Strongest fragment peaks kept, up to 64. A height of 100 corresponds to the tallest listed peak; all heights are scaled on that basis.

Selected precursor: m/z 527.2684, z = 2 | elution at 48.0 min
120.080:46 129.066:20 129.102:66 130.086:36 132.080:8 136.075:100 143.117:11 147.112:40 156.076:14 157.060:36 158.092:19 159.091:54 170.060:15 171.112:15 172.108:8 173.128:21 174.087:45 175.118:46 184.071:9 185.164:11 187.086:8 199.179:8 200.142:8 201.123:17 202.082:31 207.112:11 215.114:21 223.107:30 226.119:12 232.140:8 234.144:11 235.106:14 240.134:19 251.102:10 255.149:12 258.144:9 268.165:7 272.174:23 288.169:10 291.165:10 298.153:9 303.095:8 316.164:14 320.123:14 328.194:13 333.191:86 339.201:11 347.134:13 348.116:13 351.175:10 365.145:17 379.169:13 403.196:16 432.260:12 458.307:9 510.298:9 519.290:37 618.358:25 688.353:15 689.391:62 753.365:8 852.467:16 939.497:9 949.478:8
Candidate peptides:
1) NSYAVSVWK (0.99)
Mods: none | Formula: C49H72N12O14 | Calculated monoisotopic mass: 1052.5291 Da | Mass error: -6.5 ppm | Matched intensity: 60% | Backbone bonds with an ion: 8 of 8 | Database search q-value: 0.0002 | Source protein: Serine/threonine-protein kinase SMG1 (Smg1, Q8BKX6) | Residues: 3603-3611 | Order not shown by the fragments: none
Assignments:
- 147.112: y1
- 333.191: y2
- 432.260: y3
- 519.290: y4
- 618.358: y5
- 689.391: y6
- 852.467: y7
- 939.497: y8
- 202.082: b2
- 365.145: b3
- 129.102: y1-H2O
- 130.086: y1-NH3
- 316.164: y2-NH3
- 184.071: b2-H2O
- 347.134: b3-H2O
- 348.116: b3-NH3
- 174.087: a2
- 143.117: int AV-CO
- 171.112: int AV
- 207.112: int YA-CO
- 223.107: int SY-CO
- 235.106: int YA
- 240.134: int AVS-H2O
- 251.102: int SY
- 258.144: int AVS
- 136.075: immonium Y
- 159.091: immonium W

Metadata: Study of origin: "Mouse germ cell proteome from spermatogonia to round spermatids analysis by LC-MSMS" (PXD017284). The sample was prepared from Mus musculus. Lysis in urea/thiourea/SDS buffer, DTT reduction, IAM alkylation, trypsin digestion; high-pH reversed-phase fractionation into five fractions; Ultimate 3000 nanoLC with Q Exactive HF data-dependent MS/MS. Sample details: material: male germ cells; fraction: fraction 4. The sample was digested using trypsin. Instrument = Q Exactive HF; fragmentation = HCD.